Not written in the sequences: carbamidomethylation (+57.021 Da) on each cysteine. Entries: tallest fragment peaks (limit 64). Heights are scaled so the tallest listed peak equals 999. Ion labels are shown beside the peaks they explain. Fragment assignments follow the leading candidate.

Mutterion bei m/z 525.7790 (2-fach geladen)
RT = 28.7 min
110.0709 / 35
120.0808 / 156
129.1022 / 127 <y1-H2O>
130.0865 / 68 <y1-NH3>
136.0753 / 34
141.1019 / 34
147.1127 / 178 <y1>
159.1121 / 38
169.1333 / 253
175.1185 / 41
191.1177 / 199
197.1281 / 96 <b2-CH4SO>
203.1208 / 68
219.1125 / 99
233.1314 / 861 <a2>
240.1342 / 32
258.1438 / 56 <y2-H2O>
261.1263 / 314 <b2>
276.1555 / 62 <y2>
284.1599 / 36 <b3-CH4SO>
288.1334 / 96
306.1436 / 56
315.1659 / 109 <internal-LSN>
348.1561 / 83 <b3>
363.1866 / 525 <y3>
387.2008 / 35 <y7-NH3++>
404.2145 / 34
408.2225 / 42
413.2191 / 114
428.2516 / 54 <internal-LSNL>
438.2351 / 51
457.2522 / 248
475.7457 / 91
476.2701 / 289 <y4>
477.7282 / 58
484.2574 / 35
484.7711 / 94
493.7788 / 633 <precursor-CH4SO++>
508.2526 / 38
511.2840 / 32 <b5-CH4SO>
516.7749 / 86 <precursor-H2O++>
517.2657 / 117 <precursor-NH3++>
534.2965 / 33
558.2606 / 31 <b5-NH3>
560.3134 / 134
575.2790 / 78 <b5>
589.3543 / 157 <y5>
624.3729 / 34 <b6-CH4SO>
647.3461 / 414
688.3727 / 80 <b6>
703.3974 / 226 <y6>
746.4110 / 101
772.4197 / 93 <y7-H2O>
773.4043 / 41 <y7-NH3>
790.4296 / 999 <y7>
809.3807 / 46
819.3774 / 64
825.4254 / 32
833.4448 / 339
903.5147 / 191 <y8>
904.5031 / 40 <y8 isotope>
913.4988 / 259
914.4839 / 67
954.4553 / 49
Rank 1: M[+15.9949]LSNLISEK (prob. 0.50); M[+15.9949]LSNILSEK (prob. 0.50)
These differ only by I and L, which have the same mass.

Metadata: Experimental condition: run type: standard; material: synthetic tryptic peptide pool. Instrument: Orbitrap Fusion ETD; fragmentation: HCD. Source: synthetic peptides.